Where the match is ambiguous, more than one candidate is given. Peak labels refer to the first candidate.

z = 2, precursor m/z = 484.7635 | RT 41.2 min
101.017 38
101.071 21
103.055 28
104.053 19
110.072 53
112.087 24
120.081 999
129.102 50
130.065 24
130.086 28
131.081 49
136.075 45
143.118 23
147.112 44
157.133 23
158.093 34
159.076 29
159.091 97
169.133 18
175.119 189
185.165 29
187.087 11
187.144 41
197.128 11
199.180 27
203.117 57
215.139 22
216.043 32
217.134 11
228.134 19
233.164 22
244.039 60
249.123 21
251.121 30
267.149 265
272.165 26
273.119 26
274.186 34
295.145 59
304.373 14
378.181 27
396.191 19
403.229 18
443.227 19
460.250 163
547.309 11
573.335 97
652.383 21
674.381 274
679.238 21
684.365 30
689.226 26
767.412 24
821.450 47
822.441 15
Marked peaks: 175.119 [y1]; 403.229 [y3]; 460.250 [y4]; 573.335 [y5]; 674.381 [y6]; 821.450 [y7]; 295.145 [b2]; 396.191 [b3]; 158.093 [y1-NH3]; 273.119 [y2-NH3]; 443.227 [y4-NH3]; 378.181 [b3-H2O]; 267.149 [a2]; 187.144 [internal-TL-CO]; 197.128 [internal-TL-H2O]; 215.139 [internal-TL]; 249.123 [internal-FT]; 112.087 [imm(R-NH3)]; 120.081 [imm(F)]
Ranking:
* FFTLGLDR: confident, 99%
PTMs: none
Molecular formula: C46H69N11O12
Calculated mass: 967.5127 Da
Protein match: Pre-mRNA-splicing factor 38 (PCOR1329_LOCUS48503, A0ABN9UH63)
Observed mass: 967.512 Da
Residues whose order the peaks leave open: L6-D7

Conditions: Derived from Prorocentrum donghaiense. The sample: material: cells (field phytoplankton); setting: coastal sea, dinoflagellate bloom area; extract: tryptic peptides, high-pH reversed-phase fraction. The digesting enzyme was trypsin. For these measurements the instrument was Q Exactive HF and fragmentation was done by HCD.